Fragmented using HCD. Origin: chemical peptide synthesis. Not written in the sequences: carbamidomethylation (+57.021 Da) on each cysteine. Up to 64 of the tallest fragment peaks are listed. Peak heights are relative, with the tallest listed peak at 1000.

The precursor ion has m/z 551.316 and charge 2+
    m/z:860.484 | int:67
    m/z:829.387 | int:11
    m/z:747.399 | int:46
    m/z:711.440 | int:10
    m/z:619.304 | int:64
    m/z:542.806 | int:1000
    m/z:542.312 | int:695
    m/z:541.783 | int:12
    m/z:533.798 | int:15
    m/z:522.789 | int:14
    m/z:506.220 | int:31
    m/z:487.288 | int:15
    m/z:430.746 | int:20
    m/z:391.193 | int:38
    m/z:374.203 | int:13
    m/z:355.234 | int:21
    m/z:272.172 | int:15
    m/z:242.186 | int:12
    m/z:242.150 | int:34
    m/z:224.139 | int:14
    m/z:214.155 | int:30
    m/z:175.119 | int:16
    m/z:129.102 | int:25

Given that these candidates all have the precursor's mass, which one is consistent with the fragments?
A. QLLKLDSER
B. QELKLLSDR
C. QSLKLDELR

A - QLLKLDSER. Matched b and y ions by option: 12 for A, 2 for B and 2 for C.

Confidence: high, 99%
Fragment matches: y1 175.119, a2 214.155, b2-H2O 224.139, b2 242.150, int. LK 242.186, b3 355.234, y6^2 374.203, y3 391.193, y7^2 430.746, y8^2 487.288, y4 506.220, prec-H2O^2 542.312, prec-NH3^2 542.806, y5 619.304, b6 711.440, y6 747.399, y7 860.484